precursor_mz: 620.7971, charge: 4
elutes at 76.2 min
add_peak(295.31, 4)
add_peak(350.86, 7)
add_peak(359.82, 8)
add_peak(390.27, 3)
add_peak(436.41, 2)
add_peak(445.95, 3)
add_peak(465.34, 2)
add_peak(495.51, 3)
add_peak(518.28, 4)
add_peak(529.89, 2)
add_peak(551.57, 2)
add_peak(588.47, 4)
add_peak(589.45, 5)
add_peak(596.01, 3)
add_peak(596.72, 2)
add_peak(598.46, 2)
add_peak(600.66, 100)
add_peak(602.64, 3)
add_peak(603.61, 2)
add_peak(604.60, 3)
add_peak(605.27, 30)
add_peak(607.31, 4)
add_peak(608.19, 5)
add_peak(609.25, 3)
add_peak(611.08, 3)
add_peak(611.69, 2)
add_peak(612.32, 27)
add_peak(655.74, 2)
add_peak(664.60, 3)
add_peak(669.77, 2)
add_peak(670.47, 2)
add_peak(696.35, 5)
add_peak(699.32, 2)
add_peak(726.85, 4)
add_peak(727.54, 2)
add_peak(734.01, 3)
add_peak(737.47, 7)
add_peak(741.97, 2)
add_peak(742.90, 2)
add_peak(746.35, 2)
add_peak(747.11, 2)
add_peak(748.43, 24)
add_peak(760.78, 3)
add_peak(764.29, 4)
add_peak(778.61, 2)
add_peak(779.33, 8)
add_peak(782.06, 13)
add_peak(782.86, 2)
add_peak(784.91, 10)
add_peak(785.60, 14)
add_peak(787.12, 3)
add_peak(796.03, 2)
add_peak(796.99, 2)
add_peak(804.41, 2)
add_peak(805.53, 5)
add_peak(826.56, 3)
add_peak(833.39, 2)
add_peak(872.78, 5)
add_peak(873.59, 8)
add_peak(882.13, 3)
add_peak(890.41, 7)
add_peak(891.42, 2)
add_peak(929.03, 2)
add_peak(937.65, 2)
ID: HTGVMVGM(ox)GQKDAYVGDEAQSKR
Confidence: 75%
Other candidates: HTGVM(ox)VGMGQKDAYVGDEAQSKR (confidence 25%)
These differ only in where the modification sits.
Precursor neutral mass: 2479.159 Da
Labelled peaks, assuming the first: y16^3 = 600.66, y11^2 = 612.32, y21^3 = 748.43, y22^3 = 782.06, y6^2 = 359.82, y8 = 890.41, y5 = 589.45, y4 = 518.28, b6-18 = 607.31, y3 = 390.27, y15^2 = 826.56, y13^2 = 734.01, y12^2 = 669.77, y8 isotope = 891.42

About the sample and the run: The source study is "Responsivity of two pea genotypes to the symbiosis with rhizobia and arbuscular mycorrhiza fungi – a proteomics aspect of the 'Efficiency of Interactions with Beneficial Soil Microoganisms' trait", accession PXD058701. In terms of species, the sample is from Lathyrus oleraceus. Sample conditions: strain: k-3358 (low responsive); material: root; treatment: Rhizobium leguminosarum bv. viciae RCAM 1026 + arbuscular mycorrhizal fungi; time: 4 weeks growth; medium: non-sterile soil. Digestion of the proteins employed trypsin. Run on LTQ Orbitrap, fragmented with CID. MS2 resolution: low (0.5 m/z tolerance).